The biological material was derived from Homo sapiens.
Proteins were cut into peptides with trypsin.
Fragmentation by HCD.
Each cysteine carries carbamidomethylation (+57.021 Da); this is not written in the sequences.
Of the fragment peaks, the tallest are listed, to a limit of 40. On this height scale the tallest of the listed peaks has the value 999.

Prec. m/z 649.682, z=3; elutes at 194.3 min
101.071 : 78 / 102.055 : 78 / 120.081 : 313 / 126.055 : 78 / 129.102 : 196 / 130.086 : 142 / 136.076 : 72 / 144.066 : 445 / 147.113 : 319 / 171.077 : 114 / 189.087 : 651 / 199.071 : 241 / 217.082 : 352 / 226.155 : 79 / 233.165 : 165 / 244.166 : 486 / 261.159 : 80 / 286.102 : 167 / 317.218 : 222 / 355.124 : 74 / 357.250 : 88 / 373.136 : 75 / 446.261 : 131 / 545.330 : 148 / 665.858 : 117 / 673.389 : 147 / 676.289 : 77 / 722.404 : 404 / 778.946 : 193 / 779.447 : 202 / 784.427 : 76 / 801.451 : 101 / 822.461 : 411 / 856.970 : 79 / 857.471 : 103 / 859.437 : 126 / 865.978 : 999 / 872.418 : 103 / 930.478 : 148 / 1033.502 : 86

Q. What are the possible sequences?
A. DTSSLLRMELQQVEGLK
Certainty: 99%

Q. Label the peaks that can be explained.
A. 865.978 = y15++ | 189.087 = a2 | 822.461 = y14++ | 722.404 = y12++ | 217.082 = b2 | 147.113 = y1 | 199.071 = b2-H2O | 317.218 = y3 | 779.447 = y13++ M+1 | 129.102 = y1-H2O | 778.946 = y13++ | 286.102 = b3-H2O | 545.330 = y5 | 673.389 = y6 | 130.086 = y1-NH3 | 446.261 = y4 | 665.858 = y11++ | 857.471 = y15-NH3++ | 801.451 = y7 | 1033.502 = b9 | 856.970 = y15-H2O++ | 101.071 = imm. Q | 102.055 = imm. E | 784.427 = y7-NH3 | 373.136 = b4-H2O

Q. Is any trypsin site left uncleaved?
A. Missed sites: 1, after R7.

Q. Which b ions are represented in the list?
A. b2 and b9.